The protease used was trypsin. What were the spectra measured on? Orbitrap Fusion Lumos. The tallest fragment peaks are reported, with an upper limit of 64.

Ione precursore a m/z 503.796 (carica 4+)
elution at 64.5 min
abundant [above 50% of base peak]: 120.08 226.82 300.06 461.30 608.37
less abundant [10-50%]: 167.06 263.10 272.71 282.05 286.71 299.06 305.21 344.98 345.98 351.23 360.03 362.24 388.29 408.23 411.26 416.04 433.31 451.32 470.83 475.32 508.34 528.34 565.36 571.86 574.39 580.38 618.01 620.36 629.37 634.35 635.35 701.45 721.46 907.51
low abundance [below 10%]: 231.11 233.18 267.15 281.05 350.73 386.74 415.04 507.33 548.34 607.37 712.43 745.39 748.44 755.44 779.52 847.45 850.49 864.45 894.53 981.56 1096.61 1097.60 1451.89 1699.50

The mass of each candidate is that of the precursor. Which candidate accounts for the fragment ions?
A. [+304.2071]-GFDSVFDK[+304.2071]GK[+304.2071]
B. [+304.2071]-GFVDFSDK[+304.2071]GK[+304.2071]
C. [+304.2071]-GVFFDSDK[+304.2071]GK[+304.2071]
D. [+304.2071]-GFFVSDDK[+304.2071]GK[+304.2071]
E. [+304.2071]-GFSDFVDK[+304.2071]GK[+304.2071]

Answer: C

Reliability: 99%
Ion assignments:
120.08	immonium F
305.21	whole tag
362.24	b1
433.31	a2
451.32	y1
461.30	b2
470.83	y3^2
508.34	y2
528.34	y4^2
571.86	y5^2
580.38	a3
608.37	b3
620.36	y6-18^2
629.37	y6^2
755.44	b4